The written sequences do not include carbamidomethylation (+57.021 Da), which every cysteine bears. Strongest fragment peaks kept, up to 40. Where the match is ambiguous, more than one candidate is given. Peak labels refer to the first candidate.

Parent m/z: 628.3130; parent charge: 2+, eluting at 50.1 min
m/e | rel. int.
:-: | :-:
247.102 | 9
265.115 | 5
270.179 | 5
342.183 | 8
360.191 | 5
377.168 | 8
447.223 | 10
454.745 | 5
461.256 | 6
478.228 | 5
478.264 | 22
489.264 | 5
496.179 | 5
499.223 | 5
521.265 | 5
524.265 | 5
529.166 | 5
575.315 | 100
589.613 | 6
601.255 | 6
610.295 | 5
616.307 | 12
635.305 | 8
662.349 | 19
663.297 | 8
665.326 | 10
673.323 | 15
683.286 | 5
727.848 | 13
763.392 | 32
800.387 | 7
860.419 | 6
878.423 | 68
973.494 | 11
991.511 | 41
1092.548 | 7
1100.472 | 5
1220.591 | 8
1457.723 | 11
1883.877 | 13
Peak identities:
478.264	y4
575.315	y5
662.349	y6
763.392	y7
878.423	y8
991.511	y9
1092.548	y10
265.115	b2
860.419	y8-H2O
973.494	y9-H2O
247.102	b2-H2O
360.191	b3-H2O
663.297	b6-H2O
342.183	internal PPF
Rank 1: YTLDTSPPFSK, secure, 99%
Precursor mass error: -1.4 ppm; Matched intensity: 64%; Bonds covered: 7 of 10; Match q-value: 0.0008; Neutral mass: 1254.611 Da

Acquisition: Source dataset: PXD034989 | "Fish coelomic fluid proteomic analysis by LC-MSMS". Proteolytic enzyme: trypsin. Note that the instrument was timsTOF Pro.